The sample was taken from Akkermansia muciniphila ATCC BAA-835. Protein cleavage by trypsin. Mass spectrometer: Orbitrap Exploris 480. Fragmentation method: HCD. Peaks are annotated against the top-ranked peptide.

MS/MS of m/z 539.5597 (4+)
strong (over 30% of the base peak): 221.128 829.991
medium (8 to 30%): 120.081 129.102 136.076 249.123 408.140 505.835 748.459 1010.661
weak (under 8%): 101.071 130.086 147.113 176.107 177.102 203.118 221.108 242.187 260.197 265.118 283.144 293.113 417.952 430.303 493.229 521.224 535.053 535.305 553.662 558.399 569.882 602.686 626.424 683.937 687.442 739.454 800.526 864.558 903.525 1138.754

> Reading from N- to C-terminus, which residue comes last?
Residue: lysine (K).

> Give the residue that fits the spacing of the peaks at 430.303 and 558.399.
The residue mass of lysine (K) is 128.095, which matches the gap of 128.096.

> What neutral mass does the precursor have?
2154.210 Da, from (m/z − 1.00728) × 4.

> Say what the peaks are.
221.128 (a2) | 829.991 (y14^2+) | 1010.661 (y9) | 249.123 (b2) | 129.102 (y1-18) | 120.081 (Imm-F) | 748.459 (y13^2+) | 408.140 (int YED) | 136.076 (Imm-Y) | 505.835 (y9^2+) | 683.937 (y12^2+) | 903.525 (y15^2+) | 569.882 (y10^2+) | 147.113 (y1) | 553.662 (y14^3+) | 626.424 (y11^2+) | 602.686 (y15^3+) | 430.303 (y4) | 800.526 (y7) | 558.399 (y5) | 1138.754 (y10) | 687.442 (y6) | 739.454 (y13-18^2+) | 293.113 (int YE) | 130.086 (y1-17) | 535.305 (parent-17^4+) | 260.197 (y2) | 535.053 (parent-18^4+) | 417.952 (y11^3+) | 242.187 (y2-18) | 521.224 (int YEDI) | 265.118 (int YE-28)

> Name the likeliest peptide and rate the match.
TFTFYEDIKPLLEKGLIK [0.99]

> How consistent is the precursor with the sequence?
The expected m/z is 539.5567, making the error +5.6 ppm.

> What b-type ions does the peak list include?
b2.

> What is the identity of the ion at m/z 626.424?
The peak at m/z 626.424 comes from y11^2+, that is, the last 11 residues (IKPLLEKGLIK), charge 2+.

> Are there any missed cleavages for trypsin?
1, C-terminal to K14.